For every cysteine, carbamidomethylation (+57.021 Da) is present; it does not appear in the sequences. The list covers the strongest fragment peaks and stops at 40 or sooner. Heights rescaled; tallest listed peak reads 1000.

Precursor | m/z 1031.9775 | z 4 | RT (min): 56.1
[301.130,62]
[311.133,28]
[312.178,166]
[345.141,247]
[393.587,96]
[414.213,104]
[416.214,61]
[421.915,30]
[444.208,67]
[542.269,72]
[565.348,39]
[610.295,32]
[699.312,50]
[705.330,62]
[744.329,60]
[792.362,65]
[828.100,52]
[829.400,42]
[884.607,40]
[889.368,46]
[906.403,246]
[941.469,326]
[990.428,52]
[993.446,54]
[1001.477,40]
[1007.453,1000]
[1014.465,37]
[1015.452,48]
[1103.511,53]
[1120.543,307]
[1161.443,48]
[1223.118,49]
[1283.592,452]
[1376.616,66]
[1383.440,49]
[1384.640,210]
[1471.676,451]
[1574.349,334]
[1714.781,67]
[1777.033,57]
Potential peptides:
1. TENVNWINATPSNLHSQNDLYNQSTYITNSYTEHR, probability 0.90
PTMs: none; Molecular formula: C177H262N52O63; Calculated mass: 4123.8896 Da; Precursor error: -2.1 ppm; Intensity explained: 70%; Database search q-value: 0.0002; Protein's organism: Schistosoma mansoni; Order not fixed by the main ion series: T1-N3, N5-W6, I7-Q23, T32-E33, H34-R35
Assigned peaks:
m/z 301.130: internal-NW
m/z 312.178: y2
m/z 345.141: b3
m/z 414.213: internal-NWI
m/z 416.214: a4
m/z 444.208: b4
m/z 542.269: y4
m/z 705.330: y5
m/z 744.329: b6
m/z 792.362: y6
m/z 906.403: y7
m/z 990.428: y8-NH3
m/z 1007.453: y8
m/z 1103.511: y9-NH3
m/z 1120.543: y9
m/z 1283.592: y10
m/z 1384.640: y11
m/z 1471.676: y12

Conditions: The sample was obtained from Schistosoma mansoni. Experimental condition: material: esophageal fragment; time: adult, 45 days after mouse infection. enzyme=trypsin.